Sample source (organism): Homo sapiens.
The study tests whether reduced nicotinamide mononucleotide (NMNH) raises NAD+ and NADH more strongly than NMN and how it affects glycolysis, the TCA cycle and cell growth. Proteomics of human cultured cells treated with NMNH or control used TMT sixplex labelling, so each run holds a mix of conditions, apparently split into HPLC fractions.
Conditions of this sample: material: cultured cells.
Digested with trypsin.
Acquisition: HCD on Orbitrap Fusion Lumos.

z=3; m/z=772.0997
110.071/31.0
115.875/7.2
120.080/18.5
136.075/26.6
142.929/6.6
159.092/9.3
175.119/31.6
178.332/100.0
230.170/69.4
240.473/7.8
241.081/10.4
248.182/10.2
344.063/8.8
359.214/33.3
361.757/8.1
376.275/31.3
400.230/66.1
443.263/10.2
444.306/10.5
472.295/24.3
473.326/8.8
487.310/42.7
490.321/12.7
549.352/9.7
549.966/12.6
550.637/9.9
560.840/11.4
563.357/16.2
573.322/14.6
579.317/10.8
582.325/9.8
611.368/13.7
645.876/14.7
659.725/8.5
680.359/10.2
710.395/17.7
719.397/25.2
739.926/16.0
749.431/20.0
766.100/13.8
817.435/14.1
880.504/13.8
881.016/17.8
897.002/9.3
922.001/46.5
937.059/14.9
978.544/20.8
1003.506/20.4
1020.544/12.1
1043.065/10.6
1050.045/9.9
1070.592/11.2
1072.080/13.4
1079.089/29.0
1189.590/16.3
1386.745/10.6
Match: [TMT6plex]-ELPAQK[TMT6plex]WWHTGALYR (0.99)
PTMs: a TMT 6/10/11-plex tag on the N-terminus and a TMT 6/10/11-plex tag on K6; Monoisotopic mass: 2313.2788 Da; Mass error: -0.7 ppm; Explained intensity: 40%; Backbone bonds with an ion: 8 of 14; Protein's organism: Homo sapiens; Stretches of unproven order: P3-K6, H9-T10, A12-Y14
Peak labels:
175.119: y1
579.317: y5
817.435: y7
1003.506: y8
1189.590: y9
922.001: y13^2+
978.544: y14^2+
359.214: b1
472.295: b2
563.357: b6^2+
749.431: b8^2+
897.002: b11^2+
1070.592: b14^2+
444.306: a2
766.100: precursor-H2O^3+
110.071: imm. H
136.075: imm. Y
159.092: imm. W
230.170: tag ion